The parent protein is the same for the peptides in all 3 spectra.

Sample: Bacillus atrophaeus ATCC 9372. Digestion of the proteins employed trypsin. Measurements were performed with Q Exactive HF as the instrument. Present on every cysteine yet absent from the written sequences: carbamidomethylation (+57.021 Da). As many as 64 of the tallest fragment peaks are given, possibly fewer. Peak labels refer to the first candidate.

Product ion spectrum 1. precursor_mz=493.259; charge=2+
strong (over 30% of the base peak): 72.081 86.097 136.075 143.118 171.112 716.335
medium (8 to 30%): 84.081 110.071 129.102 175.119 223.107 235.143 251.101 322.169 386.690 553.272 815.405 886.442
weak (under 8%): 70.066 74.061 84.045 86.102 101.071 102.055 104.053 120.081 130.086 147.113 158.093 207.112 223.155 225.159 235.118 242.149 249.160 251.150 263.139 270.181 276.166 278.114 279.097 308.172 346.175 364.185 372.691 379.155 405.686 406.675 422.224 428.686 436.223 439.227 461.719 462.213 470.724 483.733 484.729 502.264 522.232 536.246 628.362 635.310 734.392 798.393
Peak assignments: y1 at 175.12; y2 at 276.17; y3 at 439.23; y4 at 553.27; y5 at 716.34; y6 at 815.41; y7 at 886.44; b2 at 171.11; b3 at 270.18; y1-17 at 158.09; y4-17 at 536.25; a2 at 143.12; internal VY-28 at 235.14; internal VY at 263.14; internal YN at 278.11; imm V at 72.08; imm T at 74.06; imm Y at 136.08
Interpretation: VAVYNYTR
Conf.: very high
Could also be: none in contention

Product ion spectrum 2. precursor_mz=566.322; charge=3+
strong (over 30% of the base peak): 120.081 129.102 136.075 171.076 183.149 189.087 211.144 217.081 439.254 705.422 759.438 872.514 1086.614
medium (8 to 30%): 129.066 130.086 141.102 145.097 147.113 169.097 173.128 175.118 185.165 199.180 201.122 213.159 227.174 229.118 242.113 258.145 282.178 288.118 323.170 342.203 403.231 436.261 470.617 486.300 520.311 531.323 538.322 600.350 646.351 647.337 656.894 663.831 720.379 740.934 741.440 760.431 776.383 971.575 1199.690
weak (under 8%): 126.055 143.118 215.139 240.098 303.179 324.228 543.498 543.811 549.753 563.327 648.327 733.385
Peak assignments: y1 at 147.11; y4 at 403.23; y5 at 531.32; y6 at 646.35; y7 at 759.44; y8 at 872.51; y9 at 971.58; y9^2+ at 486.30; y10 at 1086.61; y10^2+ at 543.81; y11 at 1199.69; y11^2+ at 600.35; y12^2+ at 656.89; y13^2+ at 705.42; y13^3+ at 470.62; y14^2+ at 740.93; b2 at 217.08; b3 at 288.12; y1-18 at 129.10; y1-17 at 130.09; y2-17 at 258.15; a2 at 189.09; internal AG at 129.07; internal AP-28 at 141.10; internal AP at 169.10; internal PL-28 at 183.15; internal VI-28 at 185.17; internal LI-28 at 199.18; internal ID-28 at 201.12; internal PL at 211.14; internal VI at 213.16; internal LI at 227.17; internal ID at 229.12; internal APL at 282.18; internal PLI at 324.23; internal LID at 342.20; internal PLID at 439.25; internal PLIDV at 538.32; y14^2+ iso1 at 741.44
Interpretation: TDAPLIDVILDKAGQK
Conf.: very high
Could also be: none in contention

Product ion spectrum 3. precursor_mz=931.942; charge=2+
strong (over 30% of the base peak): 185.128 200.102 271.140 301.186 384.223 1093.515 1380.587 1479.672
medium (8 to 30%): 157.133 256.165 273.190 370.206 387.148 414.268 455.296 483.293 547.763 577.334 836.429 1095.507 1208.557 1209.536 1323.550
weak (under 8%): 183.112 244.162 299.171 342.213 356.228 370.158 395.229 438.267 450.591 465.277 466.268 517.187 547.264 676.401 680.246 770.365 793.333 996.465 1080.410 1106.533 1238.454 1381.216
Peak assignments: y2 at 244.16; y3 at 301.19; y4 at 414.27; y5 at 577.33; y6 at 676.40; y7 at 836.43; y8 at 996.47; y9 at 1093.52; y9^2+ at 547.26; y10 at 1208.56; y11 at 1323.55; y12 at 1380.59; y13 at 1479.67; b2 at 185.13; b3 at 256.17; b4 at 384.22; b5 at 483.29; b8 at 770.37; b5-18 at 465.28; b5-17 at 466.27; a2 at 157.13; a4 at 356.23; a5 at 455.30; internal AQ at 200.10; internal AAQ at 271.14; internal AQV at 299.17; internal AAQV at 370.21; internal VGDD at 387.15; internal PCCV at 517.19; internal PCCVYI at 793.33; y9^2+ iso1 at 547.76
Interpretation: IAAQVGDDPCCVYIGPK
Conf.: very high
Could also be: none in contention

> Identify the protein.
6-phosphogluconate dehydrogenase, decarboxylating (BATR1942_18025, A0ABN3ZG45).

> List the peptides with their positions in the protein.
VAVYNYTR (28-35), IAAQVGDDPCCVYIGPK (158-174), TDAPLIDVILDKAGQK (244-259).

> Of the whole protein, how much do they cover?
The covered part amounts to 41 of 467 residues (9%).